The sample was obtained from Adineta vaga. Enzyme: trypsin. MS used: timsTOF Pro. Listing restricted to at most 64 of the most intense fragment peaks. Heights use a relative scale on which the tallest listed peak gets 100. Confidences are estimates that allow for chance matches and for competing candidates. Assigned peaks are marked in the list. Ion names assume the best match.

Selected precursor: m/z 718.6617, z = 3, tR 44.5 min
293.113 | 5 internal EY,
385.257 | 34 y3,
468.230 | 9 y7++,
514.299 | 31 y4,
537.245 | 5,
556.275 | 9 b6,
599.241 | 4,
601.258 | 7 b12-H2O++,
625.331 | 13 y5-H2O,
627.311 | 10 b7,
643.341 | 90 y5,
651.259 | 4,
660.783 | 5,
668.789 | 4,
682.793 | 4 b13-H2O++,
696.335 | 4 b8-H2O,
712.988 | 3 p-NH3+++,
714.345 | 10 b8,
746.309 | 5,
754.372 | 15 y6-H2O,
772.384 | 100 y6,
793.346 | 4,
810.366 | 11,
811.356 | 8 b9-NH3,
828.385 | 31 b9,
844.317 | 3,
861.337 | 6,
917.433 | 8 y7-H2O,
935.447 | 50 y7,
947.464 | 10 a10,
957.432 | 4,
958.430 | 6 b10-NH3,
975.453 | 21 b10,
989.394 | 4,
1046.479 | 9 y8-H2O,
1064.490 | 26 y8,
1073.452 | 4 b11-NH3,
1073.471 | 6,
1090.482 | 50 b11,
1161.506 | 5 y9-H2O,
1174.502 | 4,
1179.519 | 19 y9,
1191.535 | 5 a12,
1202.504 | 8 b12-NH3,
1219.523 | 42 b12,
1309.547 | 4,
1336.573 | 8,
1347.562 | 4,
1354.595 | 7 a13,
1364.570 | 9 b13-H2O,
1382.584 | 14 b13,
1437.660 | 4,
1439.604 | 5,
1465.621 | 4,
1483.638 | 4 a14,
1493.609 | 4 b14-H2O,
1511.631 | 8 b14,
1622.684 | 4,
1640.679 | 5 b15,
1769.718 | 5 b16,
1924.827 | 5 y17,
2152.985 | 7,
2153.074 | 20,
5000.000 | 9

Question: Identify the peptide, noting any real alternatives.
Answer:
* TKGPGDASNFDEYEEEPLR (firm)

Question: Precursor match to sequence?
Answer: With a calculated m/z of 718.6589, the error comes to +3.9 ppm.

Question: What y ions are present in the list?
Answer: y3, y4, y5, y6, y7, y8, y9 and y17.

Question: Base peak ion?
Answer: At m/z 772.384 the ion is y6, which denotes the last 6 residues (EEEPLR), charge 1+.

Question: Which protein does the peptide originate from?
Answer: cAMP-dependent protein kinase catalytic subunit (XAT740_LOCUS20621, A0A814SE25, Adineta ricciae), residues 388 to 406 (other genes whose proteins hold it: 2).